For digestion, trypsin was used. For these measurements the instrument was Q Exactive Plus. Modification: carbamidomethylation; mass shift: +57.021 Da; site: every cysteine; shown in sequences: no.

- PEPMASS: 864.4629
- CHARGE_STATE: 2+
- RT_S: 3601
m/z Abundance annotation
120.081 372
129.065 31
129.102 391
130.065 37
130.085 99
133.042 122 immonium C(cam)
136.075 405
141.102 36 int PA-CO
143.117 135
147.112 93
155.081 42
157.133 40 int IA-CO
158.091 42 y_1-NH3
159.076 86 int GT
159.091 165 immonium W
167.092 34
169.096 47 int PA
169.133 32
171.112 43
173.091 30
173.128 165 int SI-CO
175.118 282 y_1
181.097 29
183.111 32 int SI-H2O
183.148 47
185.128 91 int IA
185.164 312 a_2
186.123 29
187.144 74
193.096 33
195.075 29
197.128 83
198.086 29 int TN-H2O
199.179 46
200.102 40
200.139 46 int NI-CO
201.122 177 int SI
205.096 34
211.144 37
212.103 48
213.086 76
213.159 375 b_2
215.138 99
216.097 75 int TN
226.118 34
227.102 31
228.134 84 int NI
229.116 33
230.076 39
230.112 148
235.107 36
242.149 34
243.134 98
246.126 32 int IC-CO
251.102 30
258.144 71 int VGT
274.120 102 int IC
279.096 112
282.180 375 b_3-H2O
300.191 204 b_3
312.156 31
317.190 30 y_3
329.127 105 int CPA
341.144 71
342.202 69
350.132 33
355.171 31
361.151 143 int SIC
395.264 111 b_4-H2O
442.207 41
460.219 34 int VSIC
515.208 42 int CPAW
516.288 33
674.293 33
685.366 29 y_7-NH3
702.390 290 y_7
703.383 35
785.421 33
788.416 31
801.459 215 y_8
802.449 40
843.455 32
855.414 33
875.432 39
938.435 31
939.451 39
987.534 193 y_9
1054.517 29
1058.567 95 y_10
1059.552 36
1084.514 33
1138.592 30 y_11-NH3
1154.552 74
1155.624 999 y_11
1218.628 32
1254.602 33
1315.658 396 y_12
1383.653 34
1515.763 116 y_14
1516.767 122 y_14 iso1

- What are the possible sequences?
  1) IVSICPAWVGTNIAAR: 99%

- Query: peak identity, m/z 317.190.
  The identity of the m/z 317.190 peak is y_3: the last 3 residues (AAR), charge 1+.

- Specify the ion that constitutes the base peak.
  The peak at m/z 1155.624 comes from y_11, that is, the last 11 residues (PAWVGTNIAAR), charge 1+.